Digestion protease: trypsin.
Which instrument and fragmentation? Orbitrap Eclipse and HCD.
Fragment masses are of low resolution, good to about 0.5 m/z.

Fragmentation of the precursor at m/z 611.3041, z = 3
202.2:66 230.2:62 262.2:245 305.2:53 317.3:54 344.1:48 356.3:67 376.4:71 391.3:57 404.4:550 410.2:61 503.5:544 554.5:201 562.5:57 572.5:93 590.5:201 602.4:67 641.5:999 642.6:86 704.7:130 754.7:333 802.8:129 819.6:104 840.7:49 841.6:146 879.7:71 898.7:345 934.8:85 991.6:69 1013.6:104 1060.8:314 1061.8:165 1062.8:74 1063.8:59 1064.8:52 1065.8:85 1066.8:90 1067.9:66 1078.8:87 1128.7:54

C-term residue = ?
That is arginine (R).

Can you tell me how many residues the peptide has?
The peptide is 14 residues long.

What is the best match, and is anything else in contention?
[TMTpro]-VVSNDDGSISYESR
Certainty: 0.99

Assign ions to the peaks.
ion	m/z
y2	262.2
a1	376.4
y3	391.3
b1	404.4
b2	503.5
y4	554.5
a3	562.5
b3-H2O	572.5
b3	590.5
y5	641.5
y5 isotope	642.6
b4	704.7
y6	754.7
b5-NH3	802.8
b5	819.6
y7	841.6
y8	898.7
b6	934.8
b7	991.6
y9	1013.6
b8-H2O	1060.8
b8-H2O isotope	1061.8
b8	1078.8
y10	1128.7

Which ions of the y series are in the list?
y2, y3, y4, y5, y6, y7, y8, y9 and y10.

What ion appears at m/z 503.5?
Ion b2 is the peak at m/z 503.5: the first 2 residues (VV), charge 1+.